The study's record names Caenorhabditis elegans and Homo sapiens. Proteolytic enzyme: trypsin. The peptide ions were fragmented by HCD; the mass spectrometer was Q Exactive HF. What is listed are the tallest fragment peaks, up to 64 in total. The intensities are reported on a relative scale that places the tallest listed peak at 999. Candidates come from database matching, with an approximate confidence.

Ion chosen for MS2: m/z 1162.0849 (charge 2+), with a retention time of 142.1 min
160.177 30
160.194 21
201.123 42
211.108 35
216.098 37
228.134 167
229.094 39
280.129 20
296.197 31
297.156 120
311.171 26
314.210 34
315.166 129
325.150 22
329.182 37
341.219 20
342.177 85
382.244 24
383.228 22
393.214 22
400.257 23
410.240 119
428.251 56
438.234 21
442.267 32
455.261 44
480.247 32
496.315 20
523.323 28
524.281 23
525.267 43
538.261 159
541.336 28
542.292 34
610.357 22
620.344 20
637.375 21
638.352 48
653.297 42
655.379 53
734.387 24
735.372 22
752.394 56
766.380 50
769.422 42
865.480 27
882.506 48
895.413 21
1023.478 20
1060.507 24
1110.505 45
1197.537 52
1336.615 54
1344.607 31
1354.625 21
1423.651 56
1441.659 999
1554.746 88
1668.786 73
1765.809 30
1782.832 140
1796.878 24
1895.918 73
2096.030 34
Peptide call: VQSLLNNIPFSSQEIDRFES (0.99)
Elemental formula: C102H159N27O35
Calculated monoisotopic mass: 2322.1492 Da
Precursor error: +2.6 ppm
Intensity explained: 86%
Source protein: Vitellogenin-6 (vit-6, P18948)
Location: 663-682
Organism: Caenorhabditis elegans
Precursor neutral mass: 2322.155 Da
Specificity: one end was not made by the enzyme
Residues whose order the peaks leave open: V1-Q2, R17-S20
Marked peaks: 201.123 internal SL, 211.108 b2-17, 216.098 internal QS, 228.134 b2, 229.094 internal NN, 296.197 internal SLL-18, 297.156 b3-18, 311.171 internal QSL-18, 314.210 internal SLL, 315.166 b3, 329.182 internal QSL, 341.219 internal LLN, 342.177 internal LNN, 400.257 a4, 410.240 b4-18, 428.251 b4, 442.267 internal QSLL, 455.261 internal LLNN, 523.323 b5-18, 538.261 y4, 541.336 b5, 637.375 b6-18, 638.352 b6-17, 653.297 y5, 655.379 b6, 752.394 b7-17, 766.380 y6, 769.422 b7, 865.480 b8-17, 882.506 b8, 895.413 y7, 1023.478 y8, 1110.505 y9, 1197.537 y10, 1344.607 y11, 1423.651 y12-18, 1441.659 y12, 1554.746 y13, 1668.786 y14, 1765.809 y15-17, 1782.832 y15, 1895.918 y16, 2096.030 y18